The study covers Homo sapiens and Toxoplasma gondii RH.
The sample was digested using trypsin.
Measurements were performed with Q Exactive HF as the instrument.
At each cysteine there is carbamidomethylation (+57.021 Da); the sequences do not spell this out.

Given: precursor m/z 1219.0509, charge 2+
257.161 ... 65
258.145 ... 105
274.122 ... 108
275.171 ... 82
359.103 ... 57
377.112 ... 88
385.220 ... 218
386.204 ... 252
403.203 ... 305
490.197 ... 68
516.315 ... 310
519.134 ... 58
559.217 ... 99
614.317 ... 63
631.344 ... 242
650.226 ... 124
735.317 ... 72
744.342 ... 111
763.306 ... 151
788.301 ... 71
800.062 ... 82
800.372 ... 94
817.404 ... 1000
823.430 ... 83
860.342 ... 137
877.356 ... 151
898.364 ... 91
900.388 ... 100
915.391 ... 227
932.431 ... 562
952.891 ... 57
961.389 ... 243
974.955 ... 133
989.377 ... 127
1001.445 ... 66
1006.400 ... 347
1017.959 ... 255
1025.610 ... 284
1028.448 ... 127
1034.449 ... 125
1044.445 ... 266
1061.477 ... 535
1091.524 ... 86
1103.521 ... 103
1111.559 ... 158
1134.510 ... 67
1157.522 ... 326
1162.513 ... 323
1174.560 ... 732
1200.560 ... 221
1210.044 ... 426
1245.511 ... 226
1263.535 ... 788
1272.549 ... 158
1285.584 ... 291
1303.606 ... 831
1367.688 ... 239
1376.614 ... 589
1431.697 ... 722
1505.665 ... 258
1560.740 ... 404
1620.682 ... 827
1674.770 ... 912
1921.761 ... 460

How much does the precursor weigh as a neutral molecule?
Applying (m/z − 1.00728) × 2 yields 2436.087 Da.

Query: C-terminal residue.
Lysine, K.

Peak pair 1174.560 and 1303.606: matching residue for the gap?
Observed 129.046, residue mass 129.043, matched to glutamate (E).

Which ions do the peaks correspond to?
y2 +QK (275.171), y4 +IQ (516.315), y5 +D (631.344), y7 +GE (817.404), y8 +D (932.431), y9 +E (1061.477), y10 +L (1174.560), y11 +E (1303.606), y12 +K (1431.697), y13 +E (1560.740), y14 +N (1674.770), y17++ +SCL (1017.959), y19++ +CE (1162.513), b2 +IC (274.122), b4 +ES (490.197), b5 +C (650.226), b6 +L (763.306), b7 +N (877.356), b8 +E (1006.400), b9 +K (1134.510), b10 +E (1263.535), b11 +L (1376.614), b12 +E (1505.665), b13 +D (1620.682), b16 +GED (1921.761), b16++ (961.389), y2-H2O (257.161), y2-NH3 (258.145), y3-H2O (385.220), y3-NH3 (386.204), y5-NH3 (614.317), y7-NH3 (800.372), y8-NH3 (915.391), y9-NH3 (1044.445), y10-NH3 (1157.522), y11-H2O (1285.584), b7-NH3 (860.342), b8-NH3 (989.377), b10-H2O (1245.511), b12-H2O++ (744.342), b16-NH3++ (952.891), a6 (735.317), prec-H2O++ (1210.044), int CES-H2O (359.103), int CES (377.112)

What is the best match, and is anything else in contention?
ICESCLNEKELEDGEDIQQK
Chance of being right: 0.99
Runners-up: -

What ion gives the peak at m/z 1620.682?
The ion observed at m/z 1620.682 is b13. It represents the first 13 residues (ICESCLNEKELED), charge 1+.

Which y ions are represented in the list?
y2, y4, y5, y7, y8, y9, y10, y11, y12, y13, y14, y17 and y19.

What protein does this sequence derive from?
Alanine--tRNA ligase (TGVEG_219540, V4Z4M5, Toxoplasma gondii), residues 922 to 941 (not unique: other genes encoding it, 1).